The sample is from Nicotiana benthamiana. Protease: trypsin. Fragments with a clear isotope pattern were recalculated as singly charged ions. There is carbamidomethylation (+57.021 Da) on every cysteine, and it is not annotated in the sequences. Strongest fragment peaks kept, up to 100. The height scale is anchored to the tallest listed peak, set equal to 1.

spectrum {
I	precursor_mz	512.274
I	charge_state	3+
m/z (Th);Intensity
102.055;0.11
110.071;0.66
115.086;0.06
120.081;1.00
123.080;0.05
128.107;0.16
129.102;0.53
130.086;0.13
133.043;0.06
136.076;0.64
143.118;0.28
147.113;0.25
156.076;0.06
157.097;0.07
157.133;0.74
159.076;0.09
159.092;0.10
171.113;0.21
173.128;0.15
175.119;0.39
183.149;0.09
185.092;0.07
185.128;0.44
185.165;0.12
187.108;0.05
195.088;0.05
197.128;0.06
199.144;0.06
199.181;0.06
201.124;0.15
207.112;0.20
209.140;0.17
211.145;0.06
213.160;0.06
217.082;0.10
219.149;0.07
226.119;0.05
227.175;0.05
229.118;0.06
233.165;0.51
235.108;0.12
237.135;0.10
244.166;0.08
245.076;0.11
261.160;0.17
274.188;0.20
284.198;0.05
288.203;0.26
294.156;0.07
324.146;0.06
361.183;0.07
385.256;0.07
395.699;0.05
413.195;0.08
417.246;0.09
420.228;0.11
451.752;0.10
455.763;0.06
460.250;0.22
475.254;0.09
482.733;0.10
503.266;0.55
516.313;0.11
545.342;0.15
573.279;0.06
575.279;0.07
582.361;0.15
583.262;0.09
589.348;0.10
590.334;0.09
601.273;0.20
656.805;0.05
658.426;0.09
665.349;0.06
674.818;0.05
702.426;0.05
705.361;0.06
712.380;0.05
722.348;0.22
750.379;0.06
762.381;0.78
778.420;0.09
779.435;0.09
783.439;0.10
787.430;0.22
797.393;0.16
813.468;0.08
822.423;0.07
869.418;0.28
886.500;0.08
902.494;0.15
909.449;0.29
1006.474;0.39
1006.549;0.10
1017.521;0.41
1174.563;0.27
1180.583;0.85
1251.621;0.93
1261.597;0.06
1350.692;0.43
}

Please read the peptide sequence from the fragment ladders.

A neutral mass of 1533.800 Da follows from the precursor at m/z 512.274 with charge 3+.

For the y series, read from the C-terminus and start from water plus a proton (19.018):
y1 175.119: +156.101 = R
y2 288.203: +113.084 = L/I
y3 417.246: +129.043 = E
y4 545.342: +128.096 = K
y5 658.426: +113.084 = L/I
y7 902.494: +244.068 = a gap that may be D + E (this step gives no order)
y8 1017.521: +115.027 = D
y9 1180.583: +163.062 = Y
y10 1251.621: +71.038 = A
y11 1350.692: +99.071 = V
Between the last y ion and the whole peptide (MH+): 184.12 = a gap that may be A + L/I (this step gives no order)

For the b series, read from the N-terminus and start from a proton (1.007):
b2 185.128: +184.121 = a gap that may be A + L/I (this step gives no order)
b3 284.198: +99.070 = V

So far the sequence reads (184.121 Da)VAYD(244.068 Da)LKELR, with masses in place of the unread parts. Leu and Ile weigh the same, so both are written L.

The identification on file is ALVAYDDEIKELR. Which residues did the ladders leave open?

AL accounts for the 184.121 gap (calc. 184.121).
DE accounts for the 244.068 gap (calc. 244.070).
Calculated mass 1533.804 Da; observed 1533.800 Da.

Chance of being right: 0.99
Interpreted peaks: 175.119 is y1; 288.203 is y2; 417.246 is y3; 545.342 is y4; 658.426 is y5; 902.494 is y7; 451.752 is y7^2; 1017.521 is y8; 1180.583 is y9; 1251.621 is y10; 1350.692 is y11; 185.128 is b2; 284.198 is b3; 157.133 is a2; 102.055 is Imm-E; 136.076 is Imm-Y